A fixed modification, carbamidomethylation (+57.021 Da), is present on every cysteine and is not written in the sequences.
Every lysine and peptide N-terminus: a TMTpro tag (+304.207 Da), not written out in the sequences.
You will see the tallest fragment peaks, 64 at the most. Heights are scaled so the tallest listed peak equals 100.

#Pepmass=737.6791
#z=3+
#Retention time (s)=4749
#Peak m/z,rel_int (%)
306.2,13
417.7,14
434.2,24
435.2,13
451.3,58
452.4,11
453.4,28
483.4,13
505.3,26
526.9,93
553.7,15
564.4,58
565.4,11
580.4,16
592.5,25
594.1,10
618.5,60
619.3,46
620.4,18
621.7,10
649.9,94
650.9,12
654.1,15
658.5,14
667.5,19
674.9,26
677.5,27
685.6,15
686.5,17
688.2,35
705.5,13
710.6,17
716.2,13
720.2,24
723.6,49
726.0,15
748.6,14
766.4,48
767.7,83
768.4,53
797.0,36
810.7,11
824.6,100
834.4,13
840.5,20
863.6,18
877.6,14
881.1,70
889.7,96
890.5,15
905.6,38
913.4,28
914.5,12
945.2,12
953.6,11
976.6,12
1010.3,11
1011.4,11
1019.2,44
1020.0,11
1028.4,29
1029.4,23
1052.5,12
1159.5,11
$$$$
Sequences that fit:
#1 GITEEAM[+15.9949]MDFFNAQMR [probable]
Modifications: oxidation on M7 | Chemical formula: C88[13C]7H148N22[15N]2O30S3 | Calculated mass: 2210.0131 Da | Bond coverage: 12 of 15 | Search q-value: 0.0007 | Protein's organism: Homo sapiens | Precursor neutral mass: 2210.015 Da | Peptide ends: one end was not made by the enzyme | Order not shown by the fragments: G1-E4
Fragment assignments: [(306.2, "y(2)+"), (434.2, "y(3)+"), (505.3, "y(4)+"), (580.4, "y(9)++"), (592.5, "b(8)++"), (619.3, "y(5)+"), (620.4, "y(5)+ isotope"), (649.9, "b(9)++"), (654.1, "y(10)++"), (705.5, "b(4)+"), (723.6, "b(10)++"), (766.4, "y(6)+"), (797.0, "b(11)++"), (834.4, "b(5)+"), (877.6, "a(6)+"), (889.7, "b(13)++"), (905.6, "b(6)+"), (913.4, "y(7)+"), (914.5, "y(7)+ isotope"), (953.6, "b(14)++"), (1019.2, "b(15)++"), (1028.4, "y(8)+"), (1029.4, "y(8)+ isotope"), (1052.5, "b(7)+"), (1159.5, "y(9)+")]

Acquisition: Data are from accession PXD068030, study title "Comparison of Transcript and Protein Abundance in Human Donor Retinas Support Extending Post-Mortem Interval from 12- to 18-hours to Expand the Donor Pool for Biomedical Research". The sample comes from Homo sapiens. The sample: material: retina (macular punch inferior to fovea); mixed in multiplex: post-mortem interval 12 h and 18 h, 7 donors; fraction: high pH fraction 23% acetonitrile. The enzyme used for digestion was trypsin. Recorded with CID fragmentation (instrument: Orbitrap Eclipse). Fragment tolerance: 0.5 m/z.